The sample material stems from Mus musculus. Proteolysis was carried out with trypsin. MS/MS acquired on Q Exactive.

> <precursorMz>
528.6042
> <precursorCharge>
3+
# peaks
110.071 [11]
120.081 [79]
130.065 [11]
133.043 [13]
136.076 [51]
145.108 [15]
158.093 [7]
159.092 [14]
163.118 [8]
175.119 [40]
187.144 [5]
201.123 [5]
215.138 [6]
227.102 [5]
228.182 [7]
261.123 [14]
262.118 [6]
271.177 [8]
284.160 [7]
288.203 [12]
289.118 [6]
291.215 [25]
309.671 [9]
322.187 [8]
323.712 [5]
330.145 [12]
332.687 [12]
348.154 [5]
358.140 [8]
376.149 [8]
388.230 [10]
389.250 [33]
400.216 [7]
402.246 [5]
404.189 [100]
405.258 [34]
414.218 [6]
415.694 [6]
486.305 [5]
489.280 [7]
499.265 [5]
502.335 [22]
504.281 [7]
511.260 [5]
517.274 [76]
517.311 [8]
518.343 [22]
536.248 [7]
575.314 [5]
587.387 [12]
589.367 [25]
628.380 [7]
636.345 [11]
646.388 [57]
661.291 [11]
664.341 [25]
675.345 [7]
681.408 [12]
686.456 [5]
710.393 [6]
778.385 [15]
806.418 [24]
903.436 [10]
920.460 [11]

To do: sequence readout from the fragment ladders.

The precursor is at m/z 528.6042, its charge is 3+, and its neutral mass is 1582.791 Da.

y ladder as read from the C-terminus, with water plus a proton (19.018) as the base:
y1 175.119: +156.101 = R
y2 288.203: +113.084 = L/I
y3 389.250: +101.047 = T
y4 502.335: +113.085 = L/I
y5 589.367: +87.032 = S
y6 646.388: +57.021 = G
y7 806.418: +160.030 = C(+57.02)
y8 920.460: +114.042 = N
MH+ exceeds the last y ion by 663.34, corresponding to unidentified residues

The b series is read from the N-terminus and starts from a proton (1.007):
b(n) 404.189: +403.182 = a mass that would fit C(+57.02) + V, or M + Q, after taking off the terminal +144.10
b(n) 517.274: +113.085 = L/I
b(n) 664.341: +147.067 = F
b(n) 778.385: +114.044 = N

Reading, N- to C-terminus: [403.182 Da]LFNC(+57.02)GSLTLR (unresolved stretches are given as masses). L is written for L/I.

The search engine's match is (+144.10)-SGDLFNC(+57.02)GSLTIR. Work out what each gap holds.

403.182 Da is (+144.10)-SGD, whose residues add up to 403.182.
The peptide's calculated mass is 1582.790 Da.

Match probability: 0.99
What each peak is:
175.119	y1
288.203	y2
389.250	y3
502.335	y4
589.367	y5
646.388	y6
806.418	y7
920.460	y8
404.189	b3
517.274	b4
664.341	b5
778.385	b6
158.093	y1-NH3
271.177	y2-NH3
628.380	y6-H2O
903.436	y8-NH3
499.265	b4-H2O
489.280	a4
636.345	a5
187.144	internal LT-CO
201.123	internal SL
215.138	internal LT
262.118	internal FN
120.081	imm(F)
133.043	imm(C(cam))
145.108	intact tag